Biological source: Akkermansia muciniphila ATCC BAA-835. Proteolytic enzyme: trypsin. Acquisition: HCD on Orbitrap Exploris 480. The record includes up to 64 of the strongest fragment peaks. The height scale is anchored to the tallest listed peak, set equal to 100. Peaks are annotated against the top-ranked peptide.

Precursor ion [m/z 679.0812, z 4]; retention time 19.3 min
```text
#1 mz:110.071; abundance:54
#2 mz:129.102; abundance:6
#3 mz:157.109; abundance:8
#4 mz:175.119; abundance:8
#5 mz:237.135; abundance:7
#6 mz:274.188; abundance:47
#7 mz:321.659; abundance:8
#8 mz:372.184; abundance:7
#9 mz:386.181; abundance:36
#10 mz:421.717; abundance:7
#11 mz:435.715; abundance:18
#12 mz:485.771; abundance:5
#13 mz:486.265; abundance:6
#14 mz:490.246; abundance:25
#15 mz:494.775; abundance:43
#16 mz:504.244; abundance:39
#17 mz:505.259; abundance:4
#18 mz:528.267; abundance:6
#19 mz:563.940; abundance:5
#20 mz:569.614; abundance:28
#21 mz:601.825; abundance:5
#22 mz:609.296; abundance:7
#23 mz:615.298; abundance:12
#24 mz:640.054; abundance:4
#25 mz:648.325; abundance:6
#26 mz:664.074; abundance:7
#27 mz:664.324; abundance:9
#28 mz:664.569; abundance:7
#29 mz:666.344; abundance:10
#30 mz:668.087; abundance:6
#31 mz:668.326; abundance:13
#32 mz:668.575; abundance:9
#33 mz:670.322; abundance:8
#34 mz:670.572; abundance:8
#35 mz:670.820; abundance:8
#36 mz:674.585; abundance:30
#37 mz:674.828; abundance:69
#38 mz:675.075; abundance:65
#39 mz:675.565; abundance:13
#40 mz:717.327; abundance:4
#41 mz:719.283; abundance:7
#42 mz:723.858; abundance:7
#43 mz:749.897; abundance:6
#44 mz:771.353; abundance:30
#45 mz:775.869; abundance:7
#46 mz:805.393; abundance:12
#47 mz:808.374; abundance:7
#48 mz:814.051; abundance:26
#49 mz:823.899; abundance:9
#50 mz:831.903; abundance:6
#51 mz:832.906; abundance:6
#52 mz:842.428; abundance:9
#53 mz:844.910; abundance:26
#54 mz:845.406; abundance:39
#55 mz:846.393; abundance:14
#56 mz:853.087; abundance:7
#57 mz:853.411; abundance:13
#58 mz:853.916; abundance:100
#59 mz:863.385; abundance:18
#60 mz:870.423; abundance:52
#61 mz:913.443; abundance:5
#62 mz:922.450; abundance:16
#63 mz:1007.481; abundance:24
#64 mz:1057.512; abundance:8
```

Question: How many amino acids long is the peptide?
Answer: It contains 21 residues.

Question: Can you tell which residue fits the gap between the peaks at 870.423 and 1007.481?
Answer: The separation is 137.058, consistent with histidine (H) at residue mass 137.059.

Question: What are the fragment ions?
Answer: 175.119 is y1 +R, 274.188 is y2 +V, 494.775 is y7++, 601.825 is y9++ +VD, 666.344 is y10++ +E, 723.858 is y11++ +D, 805.393 is y12++ +Y, 853.916 is y13++ +P, 569.614 is y13+++, 922.450 is y14++ +H, 615.298 is y14+++, 648.325 is y15+++ +V, 640.054 is y20++++, 528.267 is b4, 321.659 is b5++ +N, 771.353 is b6 +E, 386.181 is b6++, 870.423 is b7 +V, 435.715 is b7++, 1007.481 is b8 +H, 504.244 is b8++, 863.385 is b14++, 814.051 is b19+++, 157.109 is y1-H2O, 372.184 is y3-NH3, 485.771 is y7-H2O++, 486.265 is y7-NH3++, 844.910 is y13-H2O++, 845.406 is y13-NH3++, 913.443 is y14-H2O++, 842.428 is a7, 674.828 is precursor-NH3++++, 237.135 is int. VH, 719.283 is int. PYDEVD, 110.071 is immonium H, 675.075 is precursor-NH3++++ iso1

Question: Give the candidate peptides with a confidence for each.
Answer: RFSHNEVHPYDEVDWTRRDVR
Confidence: high